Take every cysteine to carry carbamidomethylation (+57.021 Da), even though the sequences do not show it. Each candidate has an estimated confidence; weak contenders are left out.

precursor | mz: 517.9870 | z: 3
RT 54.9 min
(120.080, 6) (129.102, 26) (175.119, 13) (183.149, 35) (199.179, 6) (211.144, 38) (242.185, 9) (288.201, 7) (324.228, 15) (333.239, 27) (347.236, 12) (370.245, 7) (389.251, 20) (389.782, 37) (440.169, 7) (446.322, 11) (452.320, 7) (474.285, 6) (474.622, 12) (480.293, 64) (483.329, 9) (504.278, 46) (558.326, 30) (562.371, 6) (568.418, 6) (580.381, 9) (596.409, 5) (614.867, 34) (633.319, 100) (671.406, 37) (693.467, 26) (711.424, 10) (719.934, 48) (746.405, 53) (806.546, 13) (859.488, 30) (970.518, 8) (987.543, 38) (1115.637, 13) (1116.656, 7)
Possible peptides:
1) LPLLKQILEDTIR - 99%
PTMs: none
Monoisotopic mass: 1550.9396 Da
Share of listed intensity explained: 82%
Assigned peaks: y1 at 175.119 | a2 at 183.149 | b2 at 211.144 | LK internal at 242.185 | y2 at 288.201 | b3 at 324.228 | b6(2+) at 347.236 | LKQ internal at 370.245 | y3 at 389.251 | PLLK internal at 452.320 | y12(3+) at 480.293 | LLKQ internal at 483.329 | y4 at 504.278 | y9(2+) at 558.326 | PLLKQ internal at 580.381 | y10(2+) at 614.867 | y5 at 633.319 | y11(2+) at 671.406 | b6 at 693.467 | y12-NH3(2+) at 711.424 | y12(2+) at 719.934 | y6 at 746.405 | b7 at 806.546 | y7 at 859.488 | y8-NH3 at 970.518 | y8 at 987.543 | y9 at 1115.637

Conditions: Sample details: run type: standard. Note that fragmentation was by HCD. No biological sample was used; the peptides were synthesised.